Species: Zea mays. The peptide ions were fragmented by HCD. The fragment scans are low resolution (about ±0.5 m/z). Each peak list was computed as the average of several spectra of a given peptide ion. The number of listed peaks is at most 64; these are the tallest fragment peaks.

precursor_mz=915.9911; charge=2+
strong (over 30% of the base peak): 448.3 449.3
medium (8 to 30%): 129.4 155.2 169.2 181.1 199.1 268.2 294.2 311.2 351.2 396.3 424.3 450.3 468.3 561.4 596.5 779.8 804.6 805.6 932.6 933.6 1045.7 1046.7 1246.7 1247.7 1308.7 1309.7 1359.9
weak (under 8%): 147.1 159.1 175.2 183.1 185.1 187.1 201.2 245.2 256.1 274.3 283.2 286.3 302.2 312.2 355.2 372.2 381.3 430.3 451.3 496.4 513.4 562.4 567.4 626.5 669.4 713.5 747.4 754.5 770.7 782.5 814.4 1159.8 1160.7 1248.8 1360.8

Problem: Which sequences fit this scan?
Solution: VSSPTISNIQGWLPGFK
Reliability: 99%
Could also be: -

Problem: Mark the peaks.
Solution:
- y1, 147.1
- b2-H2O, 169.2
- b2, 187.1
- b3-H2O, 256.1
- b3, 274.3
- y2, 294.2
- y3, 351.2
- y4-H2O, 430.3
- y4, 448.3
- y4 isotope, 449.3
- y5, 561.4
- y5 isotope, 562.4
- b6-H2O, 567.4
- y6, 747.4
- y14 2+, 779.8
- y7, 804.6
- y7 isotope, 805.6
- y8, 932.6
- y8 isotope, 933.6
- y9, 1045.7
- y10, 1159.8
- y10 isotope, 1160.7
- y11, 1246.7
- y11 isotope, 1247.7
- y12, 1359.9
- y12 isotope, 1360.8

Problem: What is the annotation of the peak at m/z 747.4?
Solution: What appears at m/z 747.4 is y6, namely the last 6 residues (WLPGFK), charge 1+.

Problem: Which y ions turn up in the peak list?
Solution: y1, y2, y3, y4, y5, y6, y7, y8, y9, y10, y11, y12 and y14.